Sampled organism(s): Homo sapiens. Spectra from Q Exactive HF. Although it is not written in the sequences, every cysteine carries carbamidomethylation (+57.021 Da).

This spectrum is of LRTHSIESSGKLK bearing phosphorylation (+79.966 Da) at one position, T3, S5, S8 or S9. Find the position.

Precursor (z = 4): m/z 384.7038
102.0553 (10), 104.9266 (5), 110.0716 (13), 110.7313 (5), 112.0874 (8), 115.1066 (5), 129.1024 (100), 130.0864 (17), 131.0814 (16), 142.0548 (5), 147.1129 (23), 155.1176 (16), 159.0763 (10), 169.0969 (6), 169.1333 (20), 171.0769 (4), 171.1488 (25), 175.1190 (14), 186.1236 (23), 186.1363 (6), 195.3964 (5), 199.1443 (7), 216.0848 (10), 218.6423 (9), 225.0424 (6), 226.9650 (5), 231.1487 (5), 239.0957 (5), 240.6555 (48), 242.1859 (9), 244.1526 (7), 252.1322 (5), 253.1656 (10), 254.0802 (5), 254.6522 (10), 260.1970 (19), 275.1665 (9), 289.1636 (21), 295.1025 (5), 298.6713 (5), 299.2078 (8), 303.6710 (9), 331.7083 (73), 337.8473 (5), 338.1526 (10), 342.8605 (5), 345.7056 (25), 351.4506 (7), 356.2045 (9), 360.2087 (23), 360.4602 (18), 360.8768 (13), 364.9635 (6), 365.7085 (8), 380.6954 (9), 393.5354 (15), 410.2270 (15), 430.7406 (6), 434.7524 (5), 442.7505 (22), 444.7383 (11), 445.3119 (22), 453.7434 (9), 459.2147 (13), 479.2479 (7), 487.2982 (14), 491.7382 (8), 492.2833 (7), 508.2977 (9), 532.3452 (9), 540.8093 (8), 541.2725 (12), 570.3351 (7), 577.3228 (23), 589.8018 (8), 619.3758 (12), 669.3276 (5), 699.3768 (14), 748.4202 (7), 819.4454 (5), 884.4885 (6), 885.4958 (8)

The modification sits at S5, so the peptide is LRTHS(ph)IESSGKLK. On the basis of b3++ at 186.1236, b4++ at 254.6522 and b4 at 508.2977, the site that fits is S5, not T3. Take b5++ at 338.1526, b7++ at 459.2147 and y6 at 619.3758: this evidence fits S5 and not S8. On the basis of b5++ at 338.1526, b7++ at 459.2147 and y6 at 619.3758, the site that fits is S5, not S9.

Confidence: 95%
Fragment ions:
129.1024,y1-H2O
345.7056,b6-H3PO4++
577.3228,b5-H3PO4
186.1236,b3++
147.1129,y1
360.2087,p-H3PO4++++
445.3119,y4
289.1636,b5-H3PO4++
260.1970,y2
360.4602,p-H3PO4++++ iso1
130.0864,y1-NH3
410.2270,b7-H3PO4++
110.0716,immonium H
459.2147,b7++
619.3758,y6
253.1656,b2-NH3
254.6522,b4++
338.1526,b5++
102.0553,immonium E
242.1859,y2-H2O
453.7434,b8-H3PO4++
508.2977,b4
532.3452,y5
365.7085,y7-H2O++
299.2078,internal-GKL
112.0874,immonium R-NH3
748.4202,y7
186.1363,y3-NH3++
819.4454,b7-H3PO4